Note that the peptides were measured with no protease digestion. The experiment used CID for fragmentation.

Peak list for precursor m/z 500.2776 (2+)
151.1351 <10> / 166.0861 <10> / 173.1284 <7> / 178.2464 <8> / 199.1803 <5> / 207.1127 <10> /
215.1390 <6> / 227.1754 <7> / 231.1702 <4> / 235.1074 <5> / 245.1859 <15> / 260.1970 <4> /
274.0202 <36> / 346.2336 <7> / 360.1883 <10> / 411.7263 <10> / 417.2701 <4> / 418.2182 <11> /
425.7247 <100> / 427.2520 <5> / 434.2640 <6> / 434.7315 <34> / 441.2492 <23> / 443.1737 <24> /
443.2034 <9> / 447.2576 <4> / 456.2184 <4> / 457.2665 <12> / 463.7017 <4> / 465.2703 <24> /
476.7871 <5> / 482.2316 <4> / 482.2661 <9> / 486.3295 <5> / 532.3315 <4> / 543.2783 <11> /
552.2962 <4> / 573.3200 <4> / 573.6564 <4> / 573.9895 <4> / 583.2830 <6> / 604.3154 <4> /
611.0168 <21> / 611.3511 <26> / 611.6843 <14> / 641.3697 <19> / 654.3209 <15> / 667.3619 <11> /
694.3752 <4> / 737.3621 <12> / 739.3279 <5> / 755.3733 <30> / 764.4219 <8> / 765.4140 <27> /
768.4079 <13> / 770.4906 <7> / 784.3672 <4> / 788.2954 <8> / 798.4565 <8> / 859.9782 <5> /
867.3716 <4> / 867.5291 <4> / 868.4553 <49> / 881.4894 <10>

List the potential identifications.
(-17.03)-QRSDIATLL
Conf.: 95%
Runners-up: nothing close

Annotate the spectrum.
b8-H2O++ at 425.7247; b8+ at 868.4553; b8++ at 434.7315; b7+ at 755.3733; y2+ at 245.1859; b6+ at 654.3209; b7-H2O+ at 737.3621; y3+ at 346.2336; y2-H2O+ at 227.1754; b5+ at 583.2830; y4+ at 417.2701

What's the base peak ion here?
The annotation at m/z 425.7247 is b8-H2O++, which stands for the first 8 residues (QRSDIATL), charge 2+ after loss of water.

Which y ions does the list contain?
y2, y3 and y4.

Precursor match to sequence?
Since the calculated m/z is 500.2771, the error works out to +1.0 ppm.